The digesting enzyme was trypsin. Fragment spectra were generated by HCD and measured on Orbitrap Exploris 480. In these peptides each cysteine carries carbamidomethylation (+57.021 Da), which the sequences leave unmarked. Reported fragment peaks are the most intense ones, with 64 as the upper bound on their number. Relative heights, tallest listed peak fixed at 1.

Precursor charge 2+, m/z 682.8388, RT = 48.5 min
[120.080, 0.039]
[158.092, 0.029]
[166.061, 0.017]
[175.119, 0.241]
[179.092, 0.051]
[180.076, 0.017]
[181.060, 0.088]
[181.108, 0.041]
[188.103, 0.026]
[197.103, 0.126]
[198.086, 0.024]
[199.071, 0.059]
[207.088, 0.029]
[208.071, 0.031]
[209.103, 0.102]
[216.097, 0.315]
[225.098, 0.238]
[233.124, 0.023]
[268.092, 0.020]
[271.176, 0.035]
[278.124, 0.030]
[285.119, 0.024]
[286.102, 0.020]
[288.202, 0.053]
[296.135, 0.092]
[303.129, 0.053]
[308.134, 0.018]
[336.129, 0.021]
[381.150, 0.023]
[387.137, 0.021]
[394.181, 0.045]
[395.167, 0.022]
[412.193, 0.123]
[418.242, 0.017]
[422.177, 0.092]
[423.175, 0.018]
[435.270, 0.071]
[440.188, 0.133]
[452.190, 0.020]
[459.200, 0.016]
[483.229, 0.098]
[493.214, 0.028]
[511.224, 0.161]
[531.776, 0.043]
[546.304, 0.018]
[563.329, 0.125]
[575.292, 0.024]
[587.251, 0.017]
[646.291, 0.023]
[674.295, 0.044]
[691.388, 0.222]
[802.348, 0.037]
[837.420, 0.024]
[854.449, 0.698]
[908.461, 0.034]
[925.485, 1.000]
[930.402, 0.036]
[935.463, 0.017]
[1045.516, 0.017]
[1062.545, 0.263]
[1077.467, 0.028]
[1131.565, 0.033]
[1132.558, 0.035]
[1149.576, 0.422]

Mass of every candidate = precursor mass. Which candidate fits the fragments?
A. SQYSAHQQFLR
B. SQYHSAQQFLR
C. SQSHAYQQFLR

Result: C, SQSHAYQQFLR. In terms of matched b and y ions, the counts are 12 for A, 12 for B and 18 for C.

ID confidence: almost certain, 99%
What each peak is:
| m/z | ion |
|---|---|
| 925.485 | y7 |
| 854.449 | y6 |
| 1149.576 | y9 |
| 216.097 | b2 |
| 1062.545 | y8 |
| 175.119 | y1 |
| 225.098 | internal SH |
| 691.388 | y5 |
| 511.224 | b5 |
| 440.188 | b4 |
| 197.103 | internal SH-CO |
| 563.329 | y4 |
| 412.193 | a4 |
| 209.103 | internal HA |
| 483.229 | a5 |
| 422.177 | b4-H2O |
| 296.135 | internal SHA |
| 435.270 | y3 |
| 199.071 | b2-NH3 |
| 303.129 | b3 |
| 288.202 | y2 |
| 531.776 | y8²⁺ |
| 181.108 | internal HA-CO |
| 120.080 | immonium F |
| 802.348 | b7 |
| 930.402 | b8 |
| 271.176 | y2-NH3 |
| 1132.558 | y9-NH3 |
| 908.461 | y7-NH3 |
| 1131.565 | y9-H2O |
| 278.124 | internal SHA-H2O |
| 158.092 | y1-NH3 |
| 207.088 | internal SH-H2O |
| 493.214 | b5-H2O |
| 1077.467 | b9 |
| 188.103 | a2 |
| 285.119 | b3-H2O |
| 837.420 | y6-NH3 |
| 198.086 | b2-H2O |
| 575.292 | y9²⁺ |
| 286.102 | b3-NH3 |
| 546.304 | y4-NH3 |
| 418.242 | y3-NH3 |
| 1045.516 | y8-NH3 |
| 459.200 | internal SHAY |